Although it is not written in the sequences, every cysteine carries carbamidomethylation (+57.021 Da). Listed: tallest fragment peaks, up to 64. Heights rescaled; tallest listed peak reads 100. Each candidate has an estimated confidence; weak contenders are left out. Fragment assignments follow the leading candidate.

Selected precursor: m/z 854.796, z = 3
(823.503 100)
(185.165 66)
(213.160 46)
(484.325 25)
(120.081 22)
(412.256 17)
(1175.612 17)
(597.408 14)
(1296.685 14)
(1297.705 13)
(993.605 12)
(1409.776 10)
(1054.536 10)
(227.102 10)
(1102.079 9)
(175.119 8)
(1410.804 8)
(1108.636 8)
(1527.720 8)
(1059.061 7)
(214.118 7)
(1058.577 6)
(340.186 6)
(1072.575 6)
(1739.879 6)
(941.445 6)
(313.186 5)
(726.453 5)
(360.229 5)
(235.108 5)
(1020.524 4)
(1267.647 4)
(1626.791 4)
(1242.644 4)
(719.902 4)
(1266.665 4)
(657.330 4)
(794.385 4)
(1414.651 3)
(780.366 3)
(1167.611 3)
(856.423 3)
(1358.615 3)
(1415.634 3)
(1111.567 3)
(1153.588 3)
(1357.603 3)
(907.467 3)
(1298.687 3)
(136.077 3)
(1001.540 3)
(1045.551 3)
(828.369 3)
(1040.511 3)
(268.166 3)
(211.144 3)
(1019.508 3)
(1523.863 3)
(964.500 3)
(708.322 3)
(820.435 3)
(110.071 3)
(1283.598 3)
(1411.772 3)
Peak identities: {"175.12": "y1 +R", "484.33": "y4 +PIV", "597.41": "y5 +I", "726.45": "y6 +E", "823.50": "y7 +P", "412.26": "y7++", "993.61": "y9 +GL", "1108.64": "y10 +D", "1296.69": "y12 +GM", "1409.78": "y13 +I", "1001.54": "y19++", "1058.58": "y21++ +GG", "1102.08": "y22++ +S", "1175.61": "y23++ +F", "213.16": "b2 +VI", "360.23": "b3 +F", "1040.51": "b11", "1153.59": "b12 +I", "1626.79": "b17", "1739.88": "b18 +L", "185.17": "a2", "211.14": "internal LP", "227.10": "internal PE", "235.11": "internal FS", "268.17": "internal GLP", "340.19": "internal LPE", "110.07": "Imm-H", "120.08": "Imm-F"}
Putative peptide: VIFSGGAGVDHIIGMDGLPEIPIVR
Match confidence: 99%
Could also be: -
Formula: C116H188N30O33S | Bond coverage: 15 of 24 | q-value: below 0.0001 | Neutral mass: 2561.366 Da | Stretches of unproven order: V1-I2, A7-H11, G14-M15, P22-V24

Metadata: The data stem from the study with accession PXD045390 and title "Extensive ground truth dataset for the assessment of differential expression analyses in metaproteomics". Digestion: trypsin. Data were collected with HCD fragmentation on Orbitrap Exploris 480.